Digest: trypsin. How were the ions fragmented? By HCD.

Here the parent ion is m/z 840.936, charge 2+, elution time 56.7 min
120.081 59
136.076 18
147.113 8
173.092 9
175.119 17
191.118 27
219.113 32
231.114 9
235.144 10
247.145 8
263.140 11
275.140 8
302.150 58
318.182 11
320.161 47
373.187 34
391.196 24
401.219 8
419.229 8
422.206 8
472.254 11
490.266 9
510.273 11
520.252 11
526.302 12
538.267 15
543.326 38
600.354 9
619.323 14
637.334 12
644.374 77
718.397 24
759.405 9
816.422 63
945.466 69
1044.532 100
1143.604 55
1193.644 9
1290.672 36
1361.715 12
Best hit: AFTAFVVEGDTPGLTR, high
Mods: none
Elemental formula: C76H117N19O24
Calculated mass: 1679.8519 Da
Share of listed intensity explained: 88%
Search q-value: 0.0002
Peak assignments:
  120.081 immonium F
  173.092 internal TA
  175.119 y1
  191.118 a2
  219.113 b2
  247.145 internal FV
  302.150 b3-H2O
  318.182 internal AFV
  320.161 b3
  373.187 b4-H2O
  391.196 b4
  419.229 internal TAFV
  510.273 a5
  520.252 b5-H2O
  526.302 y5-NH3
  538.267 b5
  543.326 y5
  619.323 b6-H2O
  637.334 b6
  644.374 y6
  718.397 b7-H2O
  759.405 y7
  816.422 y8
  945.466 y9
  1044.532 y10
  1143.604 y11
  1290.672 y12
  1361.715 y13